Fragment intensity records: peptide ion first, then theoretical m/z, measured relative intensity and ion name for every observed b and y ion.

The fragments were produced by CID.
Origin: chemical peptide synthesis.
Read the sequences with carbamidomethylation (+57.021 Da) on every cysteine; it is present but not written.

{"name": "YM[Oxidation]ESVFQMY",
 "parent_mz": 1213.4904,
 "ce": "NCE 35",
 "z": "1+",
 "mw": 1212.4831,
 "peaks": [[440.1486, 18, "b3"], [441.1802, 2, "y3"], [527.1806, 6, "b4"], [588.2487, 13, "y4"], [626.2490, 20, "b5"], [687.3171, 4, "y5"], [773.3174, 14, "b6"], [774.3491, 5, "y6"], [901.3760, 45, "b7"], [903.3917, 11, "y7"], [1032.4165, 100, "b8"], [1050.4271, 3, "y8"]]}

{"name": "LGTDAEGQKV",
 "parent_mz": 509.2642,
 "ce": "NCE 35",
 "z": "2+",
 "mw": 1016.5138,
 "peaks": [[171.1128, 25, "b2"], [246.1812, 62, "y2"], [272.1605, 12, "b3"], [387.1874, 50, "b4"], [424.2114, 75, "y8(2+)"], [431.2613, 75, "y4"], [450.7247, 100, "b9(2+)"], [452.7222, 12, "y9(2+)"], [458.2245, 25, "b5"], [560.3038, 62, "y5"], [587.2672, 62, "b6"], [631.3409, 62, "y6"], [746.3679, 50, "y7"], [772.3472, 62, "b8"], [847.4156, 50, "y8"], [900.4421, 25, "b9"], [904.4371, 38, "y9"]]}

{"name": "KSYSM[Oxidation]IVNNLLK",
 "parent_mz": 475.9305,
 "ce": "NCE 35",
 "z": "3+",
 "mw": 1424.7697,
 "peaks": [[147.1128, 3, "y1"], [260.1969, 4, "y2"], [301.1870, 3, "y5(2+)"], [307.1361, 6, "b5(2+)"], [350.7213, 18, "y6(2+)"], [363.6782, 18, "b6(2+)"], [373.2809, 3, "y3"], [379.1976, 3, "b3"], [407.2633, 9, "y7(2+)"], [413.2124, 41, "b7(2+)"], [466.2296, 19, "b4"], [470.2339, 3, "b8(2+)"], [487.3239, 4, "y4"], [527.2553, 3, "b9(2+)"], [583.7974, 10, "b10(2+)"], [601.3668, 100, "y5"], [605.8287, 1, "y10(2+)"], [613.2650, 35, "b5"], [640.3394, 13, "b11(2+)"], [649.3447, 4, "y11(2+)"], [700.4352, 38, "y6"], [726.3491, 40, "b6"], [813.5193, 9, "y7"], [825.4175, 3, "b7"]]}

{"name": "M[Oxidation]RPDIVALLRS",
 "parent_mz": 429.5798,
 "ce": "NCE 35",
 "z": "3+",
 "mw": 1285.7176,
 "peaks": [[201.1019, 2, "b3(2+)"], [244.6632, 6, "y4(2+)"], [262.1510, 10, "y2"], [280.1818, 18, "y5(2+)"], [315.1574, 5, "b5(2+)"], [329.7159, 14, "y6(2+)"], [364.6916, 54, "b6(2+)"], [375.2350, 49, "y3"], [386.2580, 5, "y7(2+)"], [400.2102, 64, "b7(2+)"], [401.1966, 100, "b3"], [443.7715, 2, "y8(2+)"], [456.7522, 40, "b8(2+)"], [488.3191, 31, "y4"], [513.2943, 19, "b9(2+)"], [559.3562, 48, "y5"], [591.3448, 38, "b10(2+)"], [629.3076, 27, "b5"], [658.4246, 3, "y6"], [728.3760, 16, "b6"], [799.4131, 8, "b7"]]}

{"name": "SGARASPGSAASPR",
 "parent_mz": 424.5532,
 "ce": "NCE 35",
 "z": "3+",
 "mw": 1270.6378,
 "peaks": [[145.0608, 2, "b2"], [175.1190, 29, "y1"], [216.0979, 5, "b3"], [251.1426, 15, "y5(2+)"], [265.6377, 7, "b6(2+)"], [272.1717, 15, "y2"], [294.6586, 12, "y6(2+)"], [314.1641, 10, "b7(2+)"], [342.6748, 22, "b8(2+)"], [359.2037, 71, "y3"], [372.1990, 37, "b4"], [386.1908, 59, "b9(2+)"], [415.2118, 22, "y9(2+)"], [430.2408, 100, "y4"], [443.2361, 12, "b5"], [457.2279, 83, "b11(2+)"], [500.7440, 12, "b12(2+)"], [501.2780, 41, "y5"], [528.7809, 12, "y11(2+)"], [530.2681, 37, "b6"], [549.2703, 10, "b13(2+)"], [564.2994, 27, "y12(2+)"], [588.3100, 10, "y6"], [592.8102, 5, "y13(2+)"], [627.3209, 7, "b7"], [645.3315, 7, "y7"], [684.3423, 15, "b8"], [771.3744, 10, "b9"]]}

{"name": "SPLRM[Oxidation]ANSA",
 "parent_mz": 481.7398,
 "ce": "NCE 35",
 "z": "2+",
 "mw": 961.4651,
 "peaks": [[177.0870, 14, "y2"], [185.0921, 4, "b2"], [227.6423, 1, "b4(2+)"], [291.1299, 6, "y3"], [298.1761, 5, "b3"], [336.6785, 4, "b6(2+)"], [362.1670, 1, "y4"], [389.6974, 5, "y7(2+)"], [393.7000, 23, "b7(2+)"], [437.2160, 100, "b8(2+)"], [438.2238, 13, "y8(2+)"], [454.2773, 13, "b4"], [509.2024, 4, "y5"], [601.3126, 5, "b5"], [665.3035, 10, "y6"], [672.3497, 14, "b6"], [778.3876, 5, "y7"], [786.3927, 35, "b7"], [873.4247, 1, "b8"]]}

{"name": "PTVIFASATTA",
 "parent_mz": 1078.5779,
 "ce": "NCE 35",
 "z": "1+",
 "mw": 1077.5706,
 "peaks": [[411.2602, 11, "b4"], [521.2566, 4, "y6"], [558.3286, 22, "b5"], [629.3657, 48, "b6"], [668.3250, 19, "y7"], [716.3978, 37, "b7"], [781.4091, 15, "y8"], [787.4349, 81, "b8"], [888.4825, 100, "b9"], [989.5302, 96, "b10"]]}

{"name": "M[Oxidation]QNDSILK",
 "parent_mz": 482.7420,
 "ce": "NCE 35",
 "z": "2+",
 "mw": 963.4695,
 "peaks": [[147.1128, 17, "y1"], [260.1969, 53, "y2"], [276.1013, 24, "b2"], [345.1951, 3, "y6(2+)"], [373.2809, 9, "y3"], [390.1442, 7, "b3"], [409.2243, 3, "y7(2+)"], [460.3130, 34, "y4"], [505.1711, 16, "b4"], [575.3399, 26, "y5"], [592.2031, 5, "b5"], [689.3828, 100, "y6"], [705.2872, 9, "b6"], [817.4414, 14, "y7"], [818.3713, 17, "b7"]]}

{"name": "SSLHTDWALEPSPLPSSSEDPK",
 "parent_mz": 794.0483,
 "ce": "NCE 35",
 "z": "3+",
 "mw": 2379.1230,
 "peaks": [[244.1656, 5, "y2"], [423.6956, 6, "y8(2+)"], [425.2143, 1, "b4"], [506.2484, 6, "b9(2+)"], [528.7640, 13, "y10(2+)"], [570.7697, 20, "b10(2+)"], [572.2800, 4, "y11(2+)"], [575.2672, 1, "y5"], [619.2960, 2, "b11(2+)"], [620.8064, 100, "y12(2+)"], [641.2889, 1, "b6"], [662.8120, 13, "b12(2+)"], [685.3277, 10, "y13(2+)"], [741.8698, 3, "y14(2+)"], [749.3312, 2, "y7"], [767.8804, 15, "b14(2+)"], [777.3883, 4, "y15(2+)"], [827.3682, 3, "b7"], [846.3840, 22, "y8"], [898.4053, 8, "b8"], [903.4388, 1, "b17(2+)"], [959.4680, 2, "y9"], [1011.4894, 14, "b9"], [1056.5208, 17, "y10"], [1068.9896, 7, "b20(2+)"], [1140.5320, 64, "b10"], [1143.5529, 5, "y11"], [1240.6056, 22, "y12"], [1324.6168, 4, "b12"], [1534.7537, 2, "b14"]]}

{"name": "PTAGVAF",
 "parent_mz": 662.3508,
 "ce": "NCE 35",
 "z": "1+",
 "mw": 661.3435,
 "peaks": [[199.1077, 3, "b2"], [237.1234, 3, "y2"], [270.1448, 6, "b3"], [327.1663, 20, "b4"], [336.1918, 1, "y3"], [426.2347, 71, "b5"], [464.2504, 12, "y5"], [497.2718, 100, "b6"], [565.2980, 4, "y6"]]}